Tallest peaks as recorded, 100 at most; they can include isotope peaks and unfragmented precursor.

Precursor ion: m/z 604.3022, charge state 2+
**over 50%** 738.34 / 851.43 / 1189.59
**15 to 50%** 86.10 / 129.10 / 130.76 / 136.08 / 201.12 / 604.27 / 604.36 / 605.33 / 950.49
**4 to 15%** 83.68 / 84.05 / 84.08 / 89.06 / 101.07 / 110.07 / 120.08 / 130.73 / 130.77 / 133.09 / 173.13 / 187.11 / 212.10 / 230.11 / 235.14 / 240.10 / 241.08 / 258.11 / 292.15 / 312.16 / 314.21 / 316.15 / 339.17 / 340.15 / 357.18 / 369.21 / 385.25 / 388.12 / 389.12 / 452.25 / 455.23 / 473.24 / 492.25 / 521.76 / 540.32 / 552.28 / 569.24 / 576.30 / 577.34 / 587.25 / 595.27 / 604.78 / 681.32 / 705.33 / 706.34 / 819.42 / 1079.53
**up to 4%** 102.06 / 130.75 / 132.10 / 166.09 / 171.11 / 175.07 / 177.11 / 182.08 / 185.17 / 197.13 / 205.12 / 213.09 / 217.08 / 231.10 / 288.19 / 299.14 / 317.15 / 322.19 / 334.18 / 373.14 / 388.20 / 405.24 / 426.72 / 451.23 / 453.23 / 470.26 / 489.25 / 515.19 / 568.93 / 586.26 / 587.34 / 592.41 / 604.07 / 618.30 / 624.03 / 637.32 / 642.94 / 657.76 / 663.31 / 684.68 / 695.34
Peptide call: QEVLGETERF
Assignment confidence: 0.99
Lower-ranked matches: nothing close
Modifications: none
Calculated monoisotopic mass: 1206.5881 Da
Error: +1.5 ppm
Bond coverage: 9 of 9
Organism: Homo sapiens
Observed mass: 1206.590 Da
What each peak is:
- y6, 738.34
- y7, 851.43
- y8, 950.49
- immonium L/I, 86.10
- b2, 258.11
- immonium F, 120.08
- b3, 357.18
- b3-H2O, 339.17
- b2-H2O, 240.10
- y4, 552.28
- b3-NH3, 340.15
- a1, 101.07
- immonium E-H2O, 84.05
- y5, 681.32
- a2, 230.11
- b2-NH3, 241.08
- b4-H2O, 452.25
- y9, 1079.53
- b9++, 521.76
- b4, 470.26
- int(ET-H2O), 213.09
- y2, 322.19
- int(LG), 171.11
- y3, 451.23
- y1, 166.09
- y5-H2O, 663.31
- immonium E, 102.06
- int(ET), 231.10
- b4-NH3, 453.23

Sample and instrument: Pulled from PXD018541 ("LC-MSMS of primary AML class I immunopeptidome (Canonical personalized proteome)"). Taxonomy: Homo sapiens. Sample details: material: xenograft tumor from NSG mouse; clinical group: acute myeloid leukemia; extract: MHC class I peptides. Measurement was carried out with no protease digestion. The data come from Q Exactive HF.